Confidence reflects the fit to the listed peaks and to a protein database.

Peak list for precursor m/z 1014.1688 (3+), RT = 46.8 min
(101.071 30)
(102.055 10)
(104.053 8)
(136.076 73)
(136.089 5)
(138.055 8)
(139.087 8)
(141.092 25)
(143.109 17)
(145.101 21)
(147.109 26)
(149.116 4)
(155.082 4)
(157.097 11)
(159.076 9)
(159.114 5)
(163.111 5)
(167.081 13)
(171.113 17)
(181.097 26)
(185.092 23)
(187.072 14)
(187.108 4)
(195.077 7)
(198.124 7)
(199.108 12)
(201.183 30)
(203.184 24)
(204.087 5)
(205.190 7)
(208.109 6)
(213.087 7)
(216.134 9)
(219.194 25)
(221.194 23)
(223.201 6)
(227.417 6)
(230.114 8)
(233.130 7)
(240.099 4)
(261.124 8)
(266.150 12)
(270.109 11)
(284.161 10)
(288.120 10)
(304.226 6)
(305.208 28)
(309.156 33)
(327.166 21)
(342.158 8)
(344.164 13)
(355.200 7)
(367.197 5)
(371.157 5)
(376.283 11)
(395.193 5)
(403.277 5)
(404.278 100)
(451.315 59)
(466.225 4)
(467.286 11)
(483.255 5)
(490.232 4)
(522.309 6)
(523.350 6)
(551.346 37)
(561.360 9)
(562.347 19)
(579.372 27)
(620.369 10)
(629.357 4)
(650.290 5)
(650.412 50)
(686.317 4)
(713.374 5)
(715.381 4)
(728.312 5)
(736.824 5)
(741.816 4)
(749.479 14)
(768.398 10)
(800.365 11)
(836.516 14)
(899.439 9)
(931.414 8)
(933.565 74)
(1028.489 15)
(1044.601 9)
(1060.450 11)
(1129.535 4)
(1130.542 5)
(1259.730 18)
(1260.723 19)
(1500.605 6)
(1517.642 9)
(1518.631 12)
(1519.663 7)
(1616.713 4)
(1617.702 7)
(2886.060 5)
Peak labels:
451.315  y1
579.372  y2
650.412  y3
749.479  y4
836.516  y5
933.565  y6
467.286  y6^2
1259.730  y9
404.278  b1
551.346  b2
768.398  b4
899.439  b5
1028.489  b6
1129.535  b7
1519.663  b11
562.347  y2-17
1044.601  y7-17
522.309  y7-18^2
376.283  a1
523.350  a2
157.097  int PS-28
159.076  int TG
159.114  int SV-28
167.081  int PS-18
171.113  int VA
181.097  int PT-18
185.092  int PS
187.072  int GE
187.108  int SV
199.108  int PT
230.114  int TQ
233.130  int YP-28
261.124  int YP
266.150  int PSV-18
270.109  int ETG-18
284.161  int PSV
288.120  int ETG
309.156  int PTQ-18
327.166  int PTQ
355.200  int PSVA
483.255  int PSVAQ
490.232  int YPTQ
101.071  imm Q
102.055  imm E
104.053  imm M
136.076  imm Y
1130.542  b7 M+1
1260.723  y9 M+1
Proposed sequence: [+304.2054]-VFCNMETGETCVYPTQPSVAQK[+304.2054] (99%)
Mods: an iTRAQ 8-plex tag on the N-terminus and an iTRAQ 8-plex tag on K22 | Error: -3.9 ppm | Backbone bonds with an ion: 14 of 21 | Measured neutral mass: 3039.485 Da

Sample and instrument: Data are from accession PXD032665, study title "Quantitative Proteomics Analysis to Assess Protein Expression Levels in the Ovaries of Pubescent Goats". The biological source of the sample is Capra hircus. Sample conditions: strain: Anhui white goat; material: ovary; itraq mix: prepubertal and pubertal ovaries. Enzyme used for proteolysis: trypsin. Instrument = Q Exactive HF.